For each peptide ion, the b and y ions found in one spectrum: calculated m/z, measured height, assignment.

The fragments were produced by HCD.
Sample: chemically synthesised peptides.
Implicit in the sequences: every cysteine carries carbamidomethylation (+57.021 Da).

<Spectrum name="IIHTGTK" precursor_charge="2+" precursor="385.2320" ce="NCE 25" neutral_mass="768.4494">
<moz>147.1128 227.1754 272.1479 305.1819 328.6899 364.2343 406.2296 543.2885 656.3726</moz>
<abundance>13 21 47 4 27 8 18 100 26</abundance>
<label>"y1" "b2" "y5++" "y3" "y6++" "b3" "y4" "y5" "y6"</label>
</Spectrum>

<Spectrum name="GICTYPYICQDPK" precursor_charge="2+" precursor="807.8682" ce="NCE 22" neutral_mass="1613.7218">
<moz>244.1656 331.1435 359.1925 432.1911 487.2511 592.2762 595.2545 647.2817 722.8154 760.3658 855.3705 923.4291 968.4546 1020.4819 1183.5452 1284.5929 1371.5708</moz>
<abundance>8 9 1 7 1 2 16 7 24 3 2 1 3 100 15 11 3</abundance>
<label>"y2" "b3" "y3" "b4" "y4" "y9++" "b5" "y5" "y11++" "y6" "b7" "y7" "b8" "y8" "y9" "y10" "b11"</label>
</Spectrum>

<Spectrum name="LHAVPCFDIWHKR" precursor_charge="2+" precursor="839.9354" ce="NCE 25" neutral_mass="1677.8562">
<moz>175.1190 251.1503 322.1874 421.2558 440.2728 629.8111 679.3453 714.8639 739.4362 783.3934 854.4631 1053.5186 1161.5623 1258.6150 1357.6833 1428.7205 1504.7518</moz>
<abundance>3 29 54 63 3 4 2 8 8 10 3 2 3 100 13 16 4</abundance>
<label>"y1" "b2" "b3" "b4" "y3" "y9++" "y10++" "y11++" "y5" "y12++" "y6" "b9" "y8" "y9" "y10" "y11" "b12"</label>
</Spectrum>

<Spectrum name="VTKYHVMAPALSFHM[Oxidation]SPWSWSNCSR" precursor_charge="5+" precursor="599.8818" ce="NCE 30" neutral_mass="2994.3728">
<moz>175.1190 201.1234 262.1510 312.1319 364.7081 405.1716 422.1816 430.2284 465.7469 514.2733 536.2245 549.7919 577.2899 623.2566 809.3359 859.4495 865.4313 896.3679 908.9473 930.4866 1050.5133</moz>
<abundance>12 19 8 4 4 5 19 7 14 6 43 11 5 100 26 10 6 12 15 19 6</abundance>
<label>"y1" "b2" "y2" "y5++" "b6++" "y6++" "y3" "b7++" "b8++" "b9++" "y4" "b10++" "b15+++" "y5" "y6" "b7" "b15++" "y7" "b16++" "b8" "b18++"</label>
</Spectrum>

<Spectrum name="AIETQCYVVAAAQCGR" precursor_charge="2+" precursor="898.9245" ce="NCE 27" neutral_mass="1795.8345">
<moz>175.1190 185.1284 232.1404 314.1711 392.1711 415.2187 520.2296 543.2773 591.2668 662.3039 691.8188 703.3079 733.3410 742.3427 806.8640 832.4094 863.4060 866.3713 931.4778 965.4397 1064.5081 1094.5411 1135.5452 1206.5823 1254.5718 1382.6304 1483.6781 1612.7206</moz>
<abundance>5 25 5 14 16 13 25 9 45 53 4 11 100 5 3 99 3 11 52 12 7 49 3 5 67 25 15 7</abundance>
<label>"y1" "b2" "y2" "b3" "y3" "b4" "y4" "b5" "y5" "y6" "y12++" "b6" "y7" "y13++" "y14++" "y8" "y15++" "b7" "y9" "b8" "b9" "y10" "b10" "b11" "y11" "y12" "y13" "y14"</label>
</Spectrum>

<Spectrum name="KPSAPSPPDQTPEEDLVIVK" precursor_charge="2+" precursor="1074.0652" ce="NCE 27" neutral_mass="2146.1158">
<moz>147.1128 226.1550 246.1812 313.1870 359.2653 384.2242 458.3337 568.3090 571.4178 686.4447 788.8599 790.4143 845.4020 877.4414 882.4567 894.9362 917.9753 951.4782 961.4913 1001.0124 1005.5000 1041.5826 1106.5476 1142.6304 1270.6890 1332.6431 1461.6857 1576.7125 1579.8214 1763.9061 1788.8650 1901.9491 1921.9753</moz>
<abundance>28 31 76 16 82 89 28 91 55 9 71 40 96 72 39 100 15 85 33 40 21 36 39 8 39 10 10 21 60 42 32 21 12</abundance>
<label>"y1" "b2" "y2" "b3" "y3" "b4" "y4" "b6" "y5" "y6" "b15++" "y14++" "b16++" "b9" "y16++" "b17++" "y17++" "b18++" "y18++" "b19++" "b10" "y9" "b11" "y10" "y11" "b13" "b14" "b15" "y14" "y16" "b17" "b18" "y18"</label>
</Spectrum>

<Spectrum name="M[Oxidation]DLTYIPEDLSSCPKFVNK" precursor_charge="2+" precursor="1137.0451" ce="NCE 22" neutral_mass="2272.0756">
<moz>376.1537 477.2014 640.2647 753.3488 817.4163 898.9480 1006.0139 1066.5350 1094.4711 1179.6190 1520.7413 1633.8254 1796.8888 1897.9364</moz>
<abundance>6 6 13 33 4 5 13 4 6 8 100 13 6 3</abundance>
<label>"b3" "b4" "b5" "b6" "y14++" "y15++" "y17++" "y9" "b9" "y10" "y13" "y14" "y15" "y16"</label>
</Spectrum>

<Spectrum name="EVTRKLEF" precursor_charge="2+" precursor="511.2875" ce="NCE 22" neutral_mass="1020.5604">
<moz>166.0863 229.1183 295.1288 397.2320 428.7480 446.7662 614.3621 727.4461 793.4567 856.4887</moz>
<abundance>17 10 13 11 100 20 11 40 29 7</abundance>
<label>"y1" "b2" "y2" "y6++" "b7++" "y7++" "b5" "b6" "y6" "b7"</label>
</Spectrum>

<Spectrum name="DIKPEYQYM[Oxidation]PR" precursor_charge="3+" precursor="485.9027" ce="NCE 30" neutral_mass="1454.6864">
<moz>175.1190 229.1183 272.1717 291.6389 357.2133 373.6896 419.2071 454.2660 550.2475 582.2704 583.3086 614.2950 710.3290 746.3719 873.3923 874.4305 1002.4349 1099.4877</moz>
<abundance>15 12 44 5 2 1 27 1 9 100 56 35 25 20 5 12 5 7</abundance>
<label>"y1" "b2" "y2" "y4++" "b3" "b6++" "y3" "b4" "y8++" "y4" "b5" "y9++" "y5" "b6" "y6" "b7" "y7" "y8"</label>
</Spectrum>

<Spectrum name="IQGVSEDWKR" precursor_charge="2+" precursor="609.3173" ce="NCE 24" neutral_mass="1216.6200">
<moz>175.1190 242.1499 299.1714 303.2139 398.2398 410.7010 460.2352 485.2718 488.7460 489.2932 552.7753 604.3202 614.3144 729.3414 733.3628 820.3948 915.4207 919.4632 976.4847 1043.5156 1104.5432</moz>
<abundance>5 45 13 2 9 1 1 1 16 7 37 5 1 3 5 40 1 6 100 1 2</abundance>
<label>"y1" "b2" "b3" "y2" "b4" "y6++" "y7++" "b5" "y8++" "y3" "y9++" "y4" "b6" "b7" "y5" "y6" "b8" "y7" "y8" "b9" "y9"</label>
</Spectrum>